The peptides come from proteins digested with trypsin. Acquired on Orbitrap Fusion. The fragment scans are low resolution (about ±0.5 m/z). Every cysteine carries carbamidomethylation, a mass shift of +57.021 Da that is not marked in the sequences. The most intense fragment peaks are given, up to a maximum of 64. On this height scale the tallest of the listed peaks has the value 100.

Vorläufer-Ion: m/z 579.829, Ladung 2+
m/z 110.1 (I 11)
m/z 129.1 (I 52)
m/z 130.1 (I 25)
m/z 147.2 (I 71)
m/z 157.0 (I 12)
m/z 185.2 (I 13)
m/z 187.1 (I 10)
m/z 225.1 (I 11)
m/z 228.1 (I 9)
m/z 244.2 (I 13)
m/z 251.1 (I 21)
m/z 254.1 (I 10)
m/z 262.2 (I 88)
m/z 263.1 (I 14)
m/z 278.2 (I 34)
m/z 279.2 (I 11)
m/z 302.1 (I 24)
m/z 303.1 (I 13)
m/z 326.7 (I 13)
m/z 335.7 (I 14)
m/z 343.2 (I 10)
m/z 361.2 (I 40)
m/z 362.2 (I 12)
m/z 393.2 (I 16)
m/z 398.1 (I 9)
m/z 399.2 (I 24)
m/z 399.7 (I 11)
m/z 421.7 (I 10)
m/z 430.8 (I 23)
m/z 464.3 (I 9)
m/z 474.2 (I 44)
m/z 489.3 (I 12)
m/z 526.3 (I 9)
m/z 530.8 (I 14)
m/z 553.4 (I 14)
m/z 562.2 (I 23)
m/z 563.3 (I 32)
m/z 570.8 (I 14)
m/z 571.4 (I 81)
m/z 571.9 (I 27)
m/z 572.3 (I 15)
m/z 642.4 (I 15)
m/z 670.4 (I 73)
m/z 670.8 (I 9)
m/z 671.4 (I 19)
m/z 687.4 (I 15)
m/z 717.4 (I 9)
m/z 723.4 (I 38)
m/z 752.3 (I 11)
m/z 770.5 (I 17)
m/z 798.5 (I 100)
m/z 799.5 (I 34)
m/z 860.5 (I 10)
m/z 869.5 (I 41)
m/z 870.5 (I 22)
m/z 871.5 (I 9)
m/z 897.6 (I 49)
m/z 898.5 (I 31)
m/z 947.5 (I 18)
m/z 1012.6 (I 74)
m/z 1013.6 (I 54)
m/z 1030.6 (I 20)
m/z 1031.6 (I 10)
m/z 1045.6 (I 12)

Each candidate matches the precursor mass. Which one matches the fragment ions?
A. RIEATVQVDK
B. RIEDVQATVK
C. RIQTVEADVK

A
b and y ions that find a matching peak: 12 for A, 3 for B and 6 for C.

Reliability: 99%
Interpreted peaks:
147.2  y1
262.2  y2
361.2  y3
489.3  y4
399.2  b3
670.4  b6
798.5  b7
897.6  b8
1012.6  b9
244.2  y2-H2O
553.4  b5-H2O
642.4  a6
770.5  a7
129.1  a1 or y1-H2O
570.8  precursor-H2O++
362.2  y3 isotope
799.5  b7 isotope
898.5  b8 isotope
1013.6  b9 isotope